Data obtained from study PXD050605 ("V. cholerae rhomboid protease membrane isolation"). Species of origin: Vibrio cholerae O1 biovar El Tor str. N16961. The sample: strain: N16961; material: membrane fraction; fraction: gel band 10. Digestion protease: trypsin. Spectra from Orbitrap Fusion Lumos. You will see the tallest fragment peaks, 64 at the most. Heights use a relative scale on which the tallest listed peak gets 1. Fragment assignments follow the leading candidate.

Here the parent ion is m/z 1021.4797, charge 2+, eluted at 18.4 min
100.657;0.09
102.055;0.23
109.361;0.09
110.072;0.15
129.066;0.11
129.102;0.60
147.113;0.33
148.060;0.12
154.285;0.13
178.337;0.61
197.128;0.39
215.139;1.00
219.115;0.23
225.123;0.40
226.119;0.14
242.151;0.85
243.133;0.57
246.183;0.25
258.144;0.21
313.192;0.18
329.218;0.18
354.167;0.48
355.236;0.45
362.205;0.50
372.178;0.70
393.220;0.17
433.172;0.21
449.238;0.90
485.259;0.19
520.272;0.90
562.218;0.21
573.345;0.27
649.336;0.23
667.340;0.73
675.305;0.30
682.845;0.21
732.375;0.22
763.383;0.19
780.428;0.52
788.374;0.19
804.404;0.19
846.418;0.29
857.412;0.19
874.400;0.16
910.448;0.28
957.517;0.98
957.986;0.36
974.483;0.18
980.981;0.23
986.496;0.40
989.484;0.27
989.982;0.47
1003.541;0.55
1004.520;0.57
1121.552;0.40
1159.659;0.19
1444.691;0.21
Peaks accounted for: y1 +K at 147.11 | y2 +V at 246.18 | y3 +M[Oxidation] at 393.22 | y6 +GAQ at 649.34 | b2 +EI at 243.13 | b3 +E at 372.18 | b4 +L at 485.26 | b7 +EDK at 857.41 | y1-H2O at 129.10 | y3-CH4SO at 329.22 | y7-CH4SO at 732.38 | y8-CH4SO at 846.42 | b2-H2O at 225.12 | b3-H2O at 354.17 | b8-H2O at 986.50 | a1 at 102.06 | a2 at 215.14 | precursor-CH4SO(2+) at 989.48 | precursor-CH4SO(2+)+i at 989.98
Putative peptide: EIELEDKFQNM[Oxidation]GAQM[Oxidation]VK [very high, 99%]
Mods: oxidation on M11 and oxidation on M15 | Formula: C86H140N22O31S2 | Calculated mass: 2040.9496 Da | Precursor mass error: -2.3 ppm | Bonds covered: 8 of 16 | Residues whose order the peaks leave open: E1-I2, E5-K7, F8-M11, G12-Q14